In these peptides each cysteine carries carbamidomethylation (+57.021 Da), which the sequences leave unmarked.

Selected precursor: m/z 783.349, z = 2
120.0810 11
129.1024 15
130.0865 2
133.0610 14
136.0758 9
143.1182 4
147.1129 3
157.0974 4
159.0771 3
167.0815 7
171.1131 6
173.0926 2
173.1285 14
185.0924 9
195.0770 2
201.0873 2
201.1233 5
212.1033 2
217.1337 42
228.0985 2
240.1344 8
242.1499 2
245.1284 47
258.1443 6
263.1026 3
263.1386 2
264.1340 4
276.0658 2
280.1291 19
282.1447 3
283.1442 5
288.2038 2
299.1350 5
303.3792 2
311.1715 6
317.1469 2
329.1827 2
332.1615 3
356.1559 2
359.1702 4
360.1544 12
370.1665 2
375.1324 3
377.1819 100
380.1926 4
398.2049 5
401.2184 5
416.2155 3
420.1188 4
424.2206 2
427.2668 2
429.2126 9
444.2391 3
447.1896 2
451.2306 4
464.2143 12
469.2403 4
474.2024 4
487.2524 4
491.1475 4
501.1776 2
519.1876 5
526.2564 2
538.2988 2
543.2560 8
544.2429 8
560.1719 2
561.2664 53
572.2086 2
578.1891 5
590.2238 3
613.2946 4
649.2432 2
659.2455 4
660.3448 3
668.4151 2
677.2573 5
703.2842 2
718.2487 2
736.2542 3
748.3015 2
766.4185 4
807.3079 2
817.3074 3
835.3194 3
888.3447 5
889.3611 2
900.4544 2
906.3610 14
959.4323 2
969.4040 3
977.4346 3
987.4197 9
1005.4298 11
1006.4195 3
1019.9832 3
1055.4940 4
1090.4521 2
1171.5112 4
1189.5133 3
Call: VASASAGSCDVPSPFN
Probability correct: 0.99
Chemical formula: C65H100N18O25S
Calculated monoisotopic mass: 1564.6828 Da
Share of listed intensity explained: 72%
Neutral mass: 1564.683 Da
Peak labels: y1 133.0610, y2 280.1291, y3 377.1819, y4 464.2143, y5 561.2664, b2 171.1131, b3 258.1443, b4 329.1827, b5 416.2155, b6 487.2524, b10 906.3610, b11 1005.4298, b13 1189.5133, y2-NH3 263.1026, y3-H2O 359.1702, y3-NH3 360.1544, y4-NH3 447.1896, y5-H2O 543.2560, y5-NH3 544.2429, b3-H2O 240.1344, b4-H2O 311.1715, b5-H2O 398.2049, b6-H2O 469.2403, b7-H2O 526.2564, b8-H2O 613.2946, b10-H2O 888.3447, b11-H2O 987.4197, b13-H2O 1171.5112, a2 143.1182, a11 977.4346, int PS-CO 157.0974, int AS 159.0771, int PS-H2O 167.0815, int PS 185.0924, int PF-CO 217.1337, int PF 245.1284, int PSP-H2O 264.1340, int CD 276.0658, int PSP 282.1447, int ASAS 317.1469, int SPF 332.1615, int CDV 375.1324, int GSCD 420.1188, int PSPF 429.2126, F immonium 120.0810

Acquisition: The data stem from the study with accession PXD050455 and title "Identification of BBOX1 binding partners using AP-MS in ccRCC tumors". The material is from Homo sapiens. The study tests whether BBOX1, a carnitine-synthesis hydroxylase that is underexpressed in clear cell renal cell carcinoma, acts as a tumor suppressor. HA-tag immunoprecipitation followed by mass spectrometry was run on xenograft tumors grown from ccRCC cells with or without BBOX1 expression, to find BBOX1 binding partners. Recorded for this sample: material: cell-derived xenograft tumor; extract: HA-agarose immunoprecipitate, tryptic digest. Proteins were digested with trypsin. MS instrument: Q Exactive HF | fragmentation: HCD.